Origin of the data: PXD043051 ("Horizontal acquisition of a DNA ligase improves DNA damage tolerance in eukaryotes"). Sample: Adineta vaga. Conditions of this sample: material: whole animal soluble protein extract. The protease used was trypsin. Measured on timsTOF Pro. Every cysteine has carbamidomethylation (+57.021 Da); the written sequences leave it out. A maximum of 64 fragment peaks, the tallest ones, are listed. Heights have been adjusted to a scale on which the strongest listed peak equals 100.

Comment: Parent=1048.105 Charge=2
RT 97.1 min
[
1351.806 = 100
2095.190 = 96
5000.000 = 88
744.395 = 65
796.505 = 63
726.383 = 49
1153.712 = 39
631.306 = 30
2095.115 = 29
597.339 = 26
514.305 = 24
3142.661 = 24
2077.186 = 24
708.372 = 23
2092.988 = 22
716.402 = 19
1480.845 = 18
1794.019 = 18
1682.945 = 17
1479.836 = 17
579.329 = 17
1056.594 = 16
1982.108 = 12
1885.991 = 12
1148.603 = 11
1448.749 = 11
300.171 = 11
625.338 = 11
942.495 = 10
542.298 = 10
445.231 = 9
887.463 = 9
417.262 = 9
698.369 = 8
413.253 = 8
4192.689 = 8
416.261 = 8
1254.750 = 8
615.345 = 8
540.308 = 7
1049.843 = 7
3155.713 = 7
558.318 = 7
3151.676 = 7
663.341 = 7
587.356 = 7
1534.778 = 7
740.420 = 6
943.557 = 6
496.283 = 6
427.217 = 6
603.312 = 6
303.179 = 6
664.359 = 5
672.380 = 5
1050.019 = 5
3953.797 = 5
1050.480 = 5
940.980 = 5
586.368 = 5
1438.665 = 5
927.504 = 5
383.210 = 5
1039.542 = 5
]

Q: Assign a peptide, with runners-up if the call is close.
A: LWLTTEPTPLFPIGILQR [0.99]

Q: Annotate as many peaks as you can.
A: 1351.806 is y12 | 2095.190 is precursor | 744.395 is b6 | 796.505 is y7 | 726.383 is b6-H2O | 1153.712 is y10 | 597.339 is b5-H2O | 514.305 is b4 | 716.402 is a6 | 1480.845 is y13 | 1682.945 is y15 | 1982.108 is y17 | 300.171 is b2 | 942.495 is b8 | 445.231 is LTTE internal | 413.253 is b3 | 416.261 is y3 | 1254.750 is y11 | 615.345 is b5 | 587.356 is a5 | 943.557 is y8 | 496.283 is b4-H2O | 303.179 is y2 | 586.368 is y5 | 1039.542 is b9

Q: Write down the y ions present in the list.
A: y2, y3, y5, y7, y8, y10, y11, y12, y13, y15 and y17.

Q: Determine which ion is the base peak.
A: The peak at m/z 1351.806 is y12: the last 12 residues (PTPLFPIGILQR), charge 1+.